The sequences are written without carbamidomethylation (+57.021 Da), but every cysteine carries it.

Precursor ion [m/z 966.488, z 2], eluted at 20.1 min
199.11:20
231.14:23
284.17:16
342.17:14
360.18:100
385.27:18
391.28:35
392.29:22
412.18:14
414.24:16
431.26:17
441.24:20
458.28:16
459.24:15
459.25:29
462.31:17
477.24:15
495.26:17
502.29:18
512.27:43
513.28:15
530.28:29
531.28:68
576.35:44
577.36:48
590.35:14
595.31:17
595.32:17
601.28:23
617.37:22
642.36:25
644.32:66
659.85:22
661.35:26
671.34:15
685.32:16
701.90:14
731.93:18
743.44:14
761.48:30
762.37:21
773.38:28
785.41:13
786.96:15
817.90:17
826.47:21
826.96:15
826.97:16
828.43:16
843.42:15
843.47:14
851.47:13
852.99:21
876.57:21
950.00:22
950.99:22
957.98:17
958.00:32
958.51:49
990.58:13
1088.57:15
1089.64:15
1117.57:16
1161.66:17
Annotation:
391.28 → y3
462.31 → y4
576.35 → y5
1089.64 → y10
701.90 → y13++
786.96 → y15++
851.47 → y16++
231.14 → b2
360.18 → b3
459.25 → b4
530.28 → b5
644.32 → b6
843.42 → b8
671.34 → y6-H2O
743.44 → y7-NH3
342.17 → b3-H2O
441.24 → b4-H2O
512.27 → b5-H2O
826.47 → b8-NH3
431.26 → a4
502.29 → a5
513.28 → b5-H2O iso1
Rank 1: TEEVANQAESIAINAMIK (confidence 99%)
Modified residues: none
Chemical formula: C81H138N22O30S
Intensity explained: 40%
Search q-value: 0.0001
Protein: Nucleoporin NUP170 (NUP170, P38181)
Residues the ladder does not order: T1-E2, Q7-A8, E9-I13, M16-K18

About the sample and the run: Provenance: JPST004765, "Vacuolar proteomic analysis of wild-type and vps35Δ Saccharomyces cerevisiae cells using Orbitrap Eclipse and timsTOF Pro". Sample source (organism): Saccharomyces cerevisiae. Conditions of this sample: strain: BY4741; material: isolated vacuoles; genotype: vps35 deletion; time: stationary phase. Protease: trypsin. Fragment m/z values are accurate only to about 0.5.